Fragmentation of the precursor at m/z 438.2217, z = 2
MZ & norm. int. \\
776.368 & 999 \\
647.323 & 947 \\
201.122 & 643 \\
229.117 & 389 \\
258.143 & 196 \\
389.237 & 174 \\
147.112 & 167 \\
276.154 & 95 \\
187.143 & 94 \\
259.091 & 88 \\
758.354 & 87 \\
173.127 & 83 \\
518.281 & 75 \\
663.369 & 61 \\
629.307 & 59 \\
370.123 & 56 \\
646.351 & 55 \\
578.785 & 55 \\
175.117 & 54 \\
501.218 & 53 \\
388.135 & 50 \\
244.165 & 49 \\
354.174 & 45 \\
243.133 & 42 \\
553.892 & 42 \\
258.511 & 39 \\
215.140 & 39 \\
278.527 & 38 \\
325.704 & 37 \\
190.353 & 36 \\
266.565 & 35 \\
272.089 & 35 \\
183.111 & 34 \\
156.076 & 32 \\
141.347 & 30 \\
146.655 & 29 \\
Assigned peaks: 147.11 [y1 +K]; 276.15 [y2 +E]; 389.24 [y3 +L]; 518.28 [y4 +E]; 647.32 [y5 +E]; 776.37 [y6 +E]; 229.12 [b2 +VE]; 258.14 [y2-18]; 629.31 [y5-18]; 758.35 [y6-18]; 201.12 [a2]; 215.14 [int EL-28]; 243.13 [int EL]; 259.09 [int EE]; 370.12 [int EEE-18]; 388.14 [int EEE]; 501.22 [int EEEL]
Possible sequences:
- VEEELEK (prob. 0.99)
Formula: C37H62N8O16
Calculated monoisotopic mass: 874.4284 Da
Mass error: +0.5 ppm
Order not fixed by the main ion series: none

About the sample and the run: The sample is from Homo sapiens. Sample details: strain: HCT116; material: cells; treatment: doxorubicin and biotin; dose: doxorubicin 1 µM; biotin 50 µM; time: 24 h; medium: McCoy's 5A with dialyzed FBS; extract: streptavidin enrichment of biotinylated proteins. Digestion was done with trypsin. Which instrument? Q Exactive. Fragment peaks have been charge-reduced to 1+ wherever their charge could be determined.